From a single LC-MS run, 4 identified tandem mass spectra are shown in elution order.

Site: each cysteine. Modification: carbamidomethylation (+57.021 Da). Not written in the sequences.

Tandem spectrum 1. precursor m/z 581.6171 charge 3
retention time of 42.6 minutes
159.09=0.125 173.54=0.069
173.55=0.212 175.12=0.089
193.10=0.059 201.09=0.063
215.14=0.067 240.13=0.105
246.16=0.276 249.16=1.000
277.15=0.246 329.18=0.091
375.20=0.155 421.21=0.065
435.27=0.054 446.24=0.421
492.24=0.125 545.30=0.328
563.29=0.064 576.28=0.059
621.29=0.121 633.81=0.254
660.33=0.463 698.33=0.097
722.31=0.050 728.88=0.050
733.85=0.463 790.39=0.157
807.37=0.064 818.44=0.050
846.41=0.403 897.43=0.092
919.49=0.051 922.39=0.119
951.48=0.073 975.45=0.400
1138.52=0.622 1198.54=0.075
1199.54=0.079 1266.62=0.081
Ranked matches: {"YLAEKYEWDVAEAR": "very strong"}
Mods: none | Share of listed intensity explained: 83% | Species: Mus musculus
Ion assignments: 175.12 y1+ +R | 246.16 y2+ +A | 375.20 y3+ +E | 446.24 y4+ +A | 545.30 y5+ +V | 660.33 y6+ +D | 846.41 y7+ +W | 975.45 y8+ +E | 1138.52 y9+ +Y | 1266.62 y10+ +K | 633.81 y10++ | 698.33 y11++ +E | 733.85 y12++ +A | 790.39 y13++ +L | 277.15 b2+ +YL | 897.43 b7+ | 1198.54 b9+ +WD | 249.16 a2+ | 201.09 int. AE | 329.18 int. AEK | 421.21 int. EKY | 492.24 int. AEKY | 159.09 immonium W | 1199.54 b9+ iso1

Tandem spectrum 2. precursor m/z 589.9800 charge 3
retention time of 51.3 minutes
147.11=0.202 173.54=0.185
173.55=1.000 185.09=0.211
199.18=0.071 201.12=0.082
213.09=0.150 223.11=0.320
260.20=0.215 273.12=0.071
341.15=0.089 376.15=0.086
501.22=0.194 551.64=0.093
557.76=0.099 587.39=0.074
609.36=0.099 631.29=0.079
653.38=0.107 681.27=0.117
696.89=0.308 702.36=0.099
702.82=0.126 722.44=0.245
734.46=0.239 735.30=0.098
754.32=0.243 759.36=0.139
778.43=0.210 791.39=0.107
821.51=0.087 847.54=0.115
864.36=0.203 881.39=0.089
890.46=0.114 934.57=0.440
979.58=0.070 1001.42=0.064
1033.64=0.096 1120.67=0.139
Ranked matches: {"DPYSGQSVSLFQALKK": "very strong"}
Mods: none | Share of listed intensity explained: 39% | Species: Mus musculus
Ion assignments: 147.11 y1+ +K | 587.39 y5+ | 734.46 y6+ +F | 847.54 y7+ +L | 934.57 y8+ +S | 1033.64 y9+ +V | 1120.67 y10+ +S | 653.38 y12++ +GQ | 696.89 y13++ +S | 778.43 y14++ +Y | 551.64 y15+++ +P | 213.09 b2+ +DP | 376.15 b3+ +Y | 735.30 b7+ | 185.09 a2+ | 273.12 int. SGQ

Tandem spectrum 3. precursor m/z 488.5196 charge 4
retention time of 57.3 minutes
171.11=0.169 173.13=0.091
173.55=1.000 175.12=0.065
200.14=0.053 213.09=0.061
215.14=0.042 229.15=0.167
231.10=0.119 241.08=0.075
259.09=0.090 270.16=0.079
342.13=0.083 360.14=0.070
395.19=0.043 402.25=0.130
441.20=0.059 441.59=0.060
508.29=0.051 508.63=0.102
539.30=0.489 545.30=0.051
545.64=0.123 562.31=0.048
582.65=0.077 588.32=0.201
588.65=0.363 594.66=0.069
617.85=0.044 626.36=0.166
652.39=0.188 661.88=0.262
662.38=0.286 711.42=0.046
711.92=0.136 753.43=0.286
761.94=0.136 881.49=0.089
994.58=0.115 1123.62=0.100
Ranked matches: {"GLEETVAKELQTLHNLR": "very strong"}
Mods: none | Share of listed intensity explained: 58% | Species: Mus musculus
Ion assignments: 175.12 y1+ +R | 402.25 y3+ +NL | 539.30 y4+ +H | 270.16 y4++ | 652.39 y5+ +L | 753.43 y6+ +T | 881.49 y7+ +Q | 994.58 y8+ +L | 1123.62 y9+ +E | 562.31 y9++ | 626.36 y10++ +K | 661.88 y11++ +A | 441.59 y11+++ | 711.42 y12++ +V | 761.94 y13++ +T | 508.29 y13+++ | 171.11 b2+ +GL | 617.85 y10-NH3++ | 200.14 int. AK | 213.09 int. ET-H2O | 215.14 int. TL | 231.10 int. ET | 241.08 int. EE-H2O | 259.09 int. EE | 342.13 int. EET-H2O | 360.14 int. EET | 662.38 y11++ iso1

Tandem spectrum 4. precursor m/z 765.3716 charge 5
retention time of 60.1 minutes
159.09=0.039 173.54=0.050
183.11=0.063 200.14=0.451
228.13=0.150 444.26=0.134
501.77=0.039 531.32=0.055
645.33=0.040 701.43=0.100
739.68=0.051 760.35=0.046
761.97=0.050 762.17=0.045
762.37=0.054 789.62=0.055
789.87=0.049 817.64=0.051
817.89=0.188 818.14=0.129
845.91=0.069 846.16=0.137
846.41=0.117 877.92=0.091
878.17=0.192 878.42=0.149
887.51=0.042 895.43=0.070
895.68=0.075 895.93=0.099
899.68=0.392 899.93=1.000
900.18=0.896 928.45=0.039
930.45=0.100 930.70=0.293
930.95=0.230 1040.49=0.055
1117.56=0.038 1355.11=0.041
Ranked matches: {"NLSQILSDREEIAHHMQSTLDDATDDWGIKVER": "strong"}
Mods: none | Share of listed intensity explained: 23% | Species: Mus musculus
Ion assignments: 531.32 y4+ | 701.43 y6+ +GI | 887.51 y7+ +W | 444.26 y7++ | 501.77 y8++ +D | 1117.56 y9+ +D | 645.33 y11++ +AT | 760.35 y13++ +DD | 1040.49 y18++ | 739.68 y19+++ +H | 228.13 b2+ +NL | 200.14 a2+ | 761.97 precursor-NH3^5 | 159.09 immonium W | 762.17 precursor-NH3^5 iso1 | 762.37 precursor-NH3^5 iso2

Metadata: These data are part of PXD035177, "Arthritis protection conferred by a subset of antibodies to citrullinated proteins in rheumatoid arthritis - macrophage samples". The biological source of the sample is Mus musculus. The study tests whether monoclonal anti-citrullinated protein antibodies from rheumatoid arthritis patients are pathogenic or protective in mouse arthritis models. For this dataset, proteins from LPS-stimulated mouse macrophages were immunoprecipitated with biotinylated monoclonal antibodies (E4, the L2 antibody and the E4 mutant) to compare which proteins each antibody binds. Sample conditions: material: macrophage protein extract; treatment: LPS stimulation overnight; dose: 500 ng/ml LPS; extract: immunoprecipitation with biotinylated monoclonal antibody. Protease: trypsin. Acquisition: HCD on Orbitrap Fusion Lumos.